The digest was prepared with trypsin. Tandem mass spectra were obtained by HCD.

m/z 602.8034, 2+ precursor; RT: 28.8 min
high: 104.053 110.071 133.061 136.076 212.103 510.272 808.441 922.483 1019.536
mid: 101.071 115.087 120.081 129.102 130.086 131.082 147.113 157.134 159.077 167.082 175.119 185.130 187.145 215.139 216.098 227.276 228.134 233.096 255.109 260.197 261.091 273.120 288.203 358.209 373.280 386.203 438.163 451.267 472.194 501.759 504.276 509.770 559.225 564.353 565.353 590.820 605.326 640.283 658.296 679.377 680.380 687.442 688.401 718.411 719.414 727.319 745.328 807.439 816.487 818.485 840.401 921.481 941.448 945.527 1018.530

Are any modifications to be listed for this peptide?
None to report.

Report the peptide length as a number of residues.
Residue count: 11.

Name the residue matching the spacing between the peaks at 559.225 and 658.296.
The separation is 99.071, consistent with valine (V) at residue mass 99.068.

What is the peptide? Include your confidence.
#1 GNYHSVSITIN (very strong)

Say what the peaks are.
imm(Y) = 136.076 | imm(H) = 110.071 | y1 = 133.061 | b9-H2O = 941.448 | b7 = 745.328 | b7-H2O = 727.319 | b5 = 559.225 | b6 = 658.296 | b4 = 472.194 | b6-H2O = 640.283 | b8-H2O = 840.401 | y2-H2O = 228.134

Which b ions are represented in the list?
b4, b5, b6 and b7.